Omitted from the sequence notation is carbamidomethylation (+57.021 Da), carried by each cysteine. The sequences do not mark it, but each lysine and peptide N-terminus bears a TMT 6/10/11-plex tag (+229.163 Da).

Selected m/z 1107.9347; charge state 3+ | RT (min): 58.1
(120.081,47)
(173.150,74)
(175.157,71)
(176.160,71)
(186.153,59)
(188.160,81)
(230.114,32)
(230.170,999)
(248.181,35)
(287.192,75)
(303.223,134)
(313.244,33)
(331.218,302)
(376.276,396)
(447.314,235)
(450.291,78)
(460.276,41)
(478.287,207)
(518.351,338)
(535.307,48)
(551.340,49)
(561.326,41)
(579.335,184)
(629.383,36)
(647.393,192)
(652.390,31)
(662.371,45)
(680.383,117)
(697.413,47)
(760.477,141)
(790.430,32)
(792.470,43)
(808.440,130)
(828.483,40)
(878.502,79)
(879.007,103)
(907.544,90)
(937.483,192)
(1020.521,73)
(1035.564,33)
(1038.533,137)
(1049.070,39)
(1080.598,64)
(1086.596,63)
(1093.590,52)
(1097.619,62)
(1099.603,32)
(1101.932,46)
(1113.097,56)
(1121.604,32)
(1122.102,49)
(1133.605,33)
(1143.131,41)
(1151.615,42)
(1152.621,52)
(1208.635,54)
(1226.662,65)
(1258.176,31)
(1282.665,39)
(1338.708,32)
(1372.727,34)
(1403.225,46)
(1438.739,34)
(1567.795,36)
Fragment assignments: y1+ (376.276), y2+ (447.314), y3+ (518.351), y4+ (647.393), y5+ (760.477), y6+ (907.544), y7+ (1097.619), y8+ (1226.662), y9++ (792.470), y11++ (878.502), y14++ (1035.564), b1+ (331.218), b2+ (478.287), b3+ (579.335), b4+ (680.383), b5+ (808.440), b6+ (937.483), b7+ (1038.533), b8+ (1151.615), b16++ (1113.097), y4-H2O+ (629.383), y7-NH3+ (1080.598), b2-H2O+ (460.276), b3-H2O+ (561.326), b4-H2O+ (662.371), b5-H2O+ (790.430), b7-H2O+ (1020.521), b8-H2O+ (1133.605), a1+ (303.223), a2+ (450.291), a3+ (551.340), a4+ (652.390), precursor-H2O+++ (1101.932), int TQ (230.114), immonium F (120.081), cleaved tag (230.170), y11++ iso1 (879.007), b8+ iso1 (1152.621)
Assignment: TFTTQETITNAETAKEW(+3.99)FLEAAK (90%)
Modified residues: oxidation to kynurenine on W17
Theoretical neutral mass: 3320.7749 Da
Explained intensity: 80%
Neutral mass: 3320.782 Da
Stretches of unproven order: N10-E12, T13-A14

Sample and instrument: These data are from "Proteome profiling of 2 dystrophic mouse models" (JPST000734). The sample under study is from Mus musculus. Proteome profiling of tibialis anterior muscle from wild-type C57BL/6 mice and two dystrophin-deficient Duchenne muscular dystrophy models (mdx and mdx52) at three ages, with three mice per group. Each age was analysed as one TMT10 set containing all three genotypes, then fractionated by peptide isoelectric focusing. Experimental condition: strain: C57BL/6 background; material: tibialis anterior muscle; health: mixed: healthy and Duchenne muscular dystrophy models; time: 16 weeks of age; multiplexed genotypes: wild type, mdx, mdx52 (3 mice each); fraction: IEF fraction 51. The digestion used trypsin. Precursors were fragmented using HCD; instrument: Q Exactive.